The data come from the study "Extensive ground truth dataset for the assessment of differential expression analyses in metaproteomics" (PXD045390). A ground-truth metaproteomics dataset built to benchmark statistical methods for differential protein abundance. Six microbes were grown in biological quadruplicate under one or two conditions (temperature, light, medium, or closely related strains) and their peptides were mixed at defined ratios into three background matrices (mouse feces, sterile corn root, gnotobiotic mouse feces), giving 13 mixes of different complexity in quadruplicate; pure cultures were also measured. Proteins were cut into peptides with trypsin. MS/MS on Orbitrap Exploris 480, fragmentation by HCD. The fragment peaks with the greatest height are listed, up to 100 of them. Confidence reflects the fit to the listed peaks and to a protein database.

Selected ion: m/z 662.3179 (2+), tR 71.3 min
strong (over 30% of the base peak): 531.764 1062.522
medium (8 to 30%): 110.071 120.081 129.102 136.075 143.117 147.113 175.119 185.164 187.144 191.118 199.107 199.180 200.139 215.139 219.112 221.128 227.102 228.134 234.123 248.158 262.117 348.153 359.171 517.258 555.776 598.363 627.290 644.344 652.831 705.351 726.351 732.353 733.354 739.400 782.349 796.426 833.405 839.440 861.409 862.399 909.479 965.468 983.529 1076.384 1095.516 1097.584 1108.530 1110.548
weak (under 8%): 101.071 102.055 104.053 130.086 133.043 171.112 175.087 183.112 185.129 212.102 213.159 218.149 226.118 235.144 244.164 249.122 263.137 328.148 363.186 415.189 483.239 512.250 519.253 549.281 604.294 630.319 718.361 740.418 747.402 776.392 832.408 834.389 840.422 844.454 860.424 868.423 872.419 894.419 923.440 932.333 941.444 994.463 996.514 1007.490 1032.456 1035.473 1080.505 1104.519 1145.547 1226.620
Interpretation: NFPPYSVGETGR (almost certain)
Elemental formula: C59H86N16O19 | Calculated mass: 1322.6255 Da | Precursor error: -3.2 ppm | Explained intensity: 29% | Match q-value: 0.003
Explained peaks:
| m/z | ion |
|---|---|
| 175.119 | y1 |
| 519.253 | y5 |
| 705.351 | y7 |
| 868.423 | y8 |
| 965.468 | y9 |
| 483.239 | y9^2 |
| 1062.522 | y10 |
| 531.764 | y10^2 |
| 262.117 | b2 |
| 359.171 | b3 |
| 862.399 | b8 |
| 234.123 | a2 |
| 348.153 | int. PYS |
| 102.055 | immonium E |
| 120.081 | immonium F |
| 136.075 | immonium Y |